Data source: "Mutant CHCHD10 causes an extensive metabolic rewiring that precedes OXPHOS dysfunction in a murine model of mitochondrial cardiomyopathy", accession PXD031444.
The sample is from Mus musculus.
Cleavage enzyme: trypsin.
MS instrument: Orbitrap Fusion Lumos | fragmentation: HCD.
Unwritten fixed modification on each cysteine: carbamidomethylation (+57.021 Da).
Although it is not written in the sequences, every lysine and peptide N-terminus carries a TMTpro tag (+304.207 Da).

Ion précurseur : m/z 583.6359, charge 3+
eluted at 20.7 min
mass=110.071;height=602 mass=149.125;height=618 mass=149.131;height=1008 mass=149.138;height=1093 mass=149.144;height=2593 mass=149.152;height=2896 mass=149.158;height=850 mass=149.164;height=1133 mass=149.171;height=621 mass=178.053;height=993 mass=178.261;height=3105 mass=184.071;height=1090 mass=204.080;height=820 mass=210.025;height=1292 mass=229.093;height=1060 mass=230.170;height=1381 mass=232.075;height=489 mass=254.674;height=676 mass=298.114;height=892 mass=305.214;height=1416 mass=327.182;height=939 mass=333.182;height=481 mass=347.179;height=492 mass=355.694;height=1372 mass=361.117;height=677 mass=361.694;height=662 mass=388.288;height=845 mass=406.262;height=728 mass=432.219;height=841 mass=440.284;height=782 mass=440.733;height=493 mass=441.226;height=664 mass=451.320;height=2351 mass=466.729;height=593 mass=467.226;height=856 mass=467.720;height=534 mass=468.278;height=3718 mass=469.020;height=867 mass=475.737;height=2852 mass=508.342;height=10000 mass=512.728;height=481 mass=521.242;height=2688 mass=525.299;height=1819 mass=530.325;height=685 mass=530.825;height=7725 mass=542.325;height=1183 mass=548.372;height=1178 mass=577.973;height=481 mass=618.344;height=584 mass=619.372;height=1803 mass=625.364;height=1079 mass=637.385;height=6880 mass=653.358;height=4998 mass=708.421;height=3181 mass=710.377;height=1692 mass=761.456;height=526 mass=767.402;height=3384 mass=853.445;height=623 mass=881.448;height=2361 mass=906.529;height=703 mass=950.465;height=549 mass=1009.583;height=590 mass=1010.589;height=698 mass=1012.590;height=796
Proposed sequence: YGQGGNCAEGK - 0.99
Theoretical neutral mass: 1747.8809 Da
Share of listed intensity explained: 49%
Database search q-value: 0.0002
From protein: Secernin-3 (Scrn3, Q3TMH2)
Location: 137-147
Measured neutral mass: 1747.886 Da
Stretches of unproven order: none
Identified fragments: {"y2": 508.342, "y3": 637.385, "b3": 653.358, "b1": 468.278, "b5": 767.402, "y4": 708.421, "b6": 881.448, "y1": 451.320, "b2": 525.299, "y3-H2O": 619.372, "b4": 710.377, "tag ion": 305.214, "a3": 625.364, "GGN internal": 229.093, "CA-CO internal": 204.080, "a1": 440.284, "CAE internal": 361.117, "y2^2": 254.674, "a6": 853.445, "CA internal": 232.075}